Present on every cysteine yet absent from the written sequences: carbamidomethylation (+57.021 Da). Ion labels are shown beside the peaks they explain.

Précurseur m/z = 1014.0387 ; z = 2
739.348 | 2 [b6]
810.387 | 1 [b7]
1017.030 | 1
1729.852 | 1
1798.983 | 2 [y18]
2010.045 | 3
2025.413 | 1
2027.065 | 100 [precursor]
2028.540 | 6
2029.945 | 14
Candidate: NNPLYHAGAVAFSISAGIPK
P(correct): 0.60
Precursor neutral mass: 2026.063 Da

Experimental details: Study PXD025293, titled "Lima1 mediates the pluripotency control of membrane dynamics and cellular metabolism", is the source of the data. This one is from Mus musculus. Sample conditions: treatment: proximity-dependent biotinylation of Lima1 interactors; extract: anti-biotin antibody enrichment of biotinylated peptides. Protease for the digest: trypsin. Which instrument? timsTOF Pro. Note that fragments of known charge are reported as if singly charged.